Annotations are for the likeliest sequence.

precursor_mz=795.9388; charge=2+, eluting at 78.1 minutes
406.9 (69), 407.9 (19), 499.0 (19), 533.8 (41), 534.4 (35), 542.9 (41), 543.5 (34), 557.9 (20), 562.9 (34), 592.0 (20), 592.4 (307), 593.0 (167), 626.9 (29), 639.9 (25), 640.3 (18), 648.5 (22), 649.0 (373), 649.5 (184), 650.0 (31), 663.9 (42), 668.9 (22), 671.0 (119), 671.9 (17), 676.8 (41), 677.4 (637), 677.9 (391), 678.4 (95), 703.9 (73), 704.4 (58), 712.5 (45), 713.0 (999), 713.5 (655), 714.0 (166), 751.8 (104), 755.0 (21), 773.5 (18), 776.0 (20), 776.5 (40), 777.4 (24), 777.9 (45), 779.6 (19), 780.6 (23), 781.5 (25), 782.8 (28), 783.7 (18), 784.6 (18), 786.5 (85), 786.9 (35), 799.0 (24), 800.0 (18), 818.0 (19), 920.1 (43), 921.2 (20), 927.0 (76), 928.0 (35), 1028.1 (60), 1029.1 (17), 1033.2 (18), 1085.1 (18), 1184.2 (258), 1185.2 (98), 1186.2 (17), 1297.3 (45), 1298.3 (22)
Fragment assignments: 406.9 [y4], 562.9 [y6], 920.1 [y9], 557.9 [b3], 671.0 [b4], 799.0 [b5], 927.0 [b6], 1028.1 [b7], 1184.2 [b9], 1297.3 [b10], 786.5 [precursor-H2O(2+)], 407.9 [y4+i], 671.9 [b4+i], 921.2 [y9+i], 928.0 [b6+i], 1029.1 [b7+i], 1185.2 [b9+i], 1298.3 [b10+i]
Best match: [TMT6plex]-AQELQQTGVLGAF
Estimated confidence: 85%
Modifications: a TMT 6/10/11-plex tag on the N-terminus; Theoretical neutral mass: 1589.8616 Da; Precursor error: +0.9 ppm; Matched intensity: 17%; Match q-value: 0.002; Organism: Homo sapiens; Measured neutral mass: 1589.863 Da; Stretches of unproven order: A1-E3, G8-V9, G11-F13

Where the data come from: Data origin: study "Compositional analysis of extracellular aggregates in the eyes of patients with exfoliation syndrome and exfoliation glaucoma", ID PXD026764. The sample material stems from Homo sapiens. Lens capsule and aqueous humor from cataract surgery patients with exfoliation syndrome or exfoliation glaucoma were compared with cataract controls using TMT proteomics. The aim was to define the composition of exfoliation material and find biomarkers. Experimental condition: material: lens capsule; fraction: 23% acetonitrile elution step. Enzymatic digestion was performed using trypsin. Setup: Orbitrap Fusion, CID. Fragments were measured at unit resolution, so match them within 0.5 m/z.